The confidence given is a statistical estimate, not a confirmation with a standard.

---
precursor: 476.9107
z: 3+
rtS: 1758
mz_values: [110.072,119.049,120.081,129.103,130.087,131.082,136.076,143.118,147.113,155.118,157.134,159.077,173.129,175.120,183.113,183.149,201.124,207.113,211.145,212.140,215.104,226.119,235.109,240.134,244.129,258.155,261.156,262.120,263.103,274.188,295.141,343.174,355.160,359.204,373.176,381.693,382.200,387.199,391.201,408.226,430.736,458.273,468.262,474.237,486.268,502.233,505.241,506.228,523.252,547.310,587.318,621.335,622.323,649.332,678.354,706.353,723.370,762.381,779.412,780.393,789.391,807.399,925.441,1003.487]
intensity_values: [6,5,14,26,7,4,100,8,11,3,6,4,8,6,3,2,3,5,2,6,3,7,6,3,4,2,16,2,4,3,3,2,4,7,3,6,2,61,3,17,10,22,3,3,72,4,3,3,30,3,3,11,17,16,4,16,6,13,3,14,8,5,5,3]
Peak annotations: 147.113 y1, 261.156 y2, 131.082 y2²⁺, 408.226 y3, 523.252 y4, 622.323 y5, 723.370 y6, 780.393 y7, 258.155 b2, 387.199 b3, 486.268 b4, 649.332 b5, 706.353 b6, 807.399 b7, 129.103 y1-H2O, 130.087 y1-NH3, 244.129 y2-NH3, 391.201 y3-NH3, 505.241 y4-H2O, 506.228 y4-NH3, 762.381 y7-H2O, 381.693 y7-H2O²⁺, 925.441 y8-H2O, 468.262 b4-H2O, 789.391 b7-H2O, 1003.487 b9-H2O, 359.204 a3, 458.273 a4, 621.335 a5, 678.354 a6, 159.077 int(GT), 173.129 int(TV-CO), 183.113 int(TV-H2O), 201.124 int(TV), 215.104 int(VD), 235.109 int(DF-CO), 262.120 int(FN), 263.103 int(DF), 120.081 immonium F, 136.076 immonium Y
Shortlist:
- RTEVYGTVDFNK (99%)
Mods: none | Molecular formula: C63H97N17O21 | Error: +4.0 ppm | Backbone bonds with an ion: 10 of 11 | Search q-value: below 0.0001 | Measured neutral mass: 1427.710 Da | Residues whose order the peaks leave open: R1-T2

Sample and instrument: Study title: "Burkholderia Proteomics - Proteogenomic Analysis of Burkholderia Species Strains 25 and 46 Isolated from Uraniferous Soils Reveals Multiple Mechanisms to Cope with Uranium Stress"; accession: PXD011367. The specimen is from Burkholderia sp. H5.7(2011). Sample details: strain: SRS-46; genome: SAMN08567954; material: cells; treatment: untreated (no uranium); dose: 0 µM uranium; time: 1 day; medium: 4 M medium with 0.04% yeast extract. Protein cleavage by trypsin. Instrument of acquisition: Q Exactive.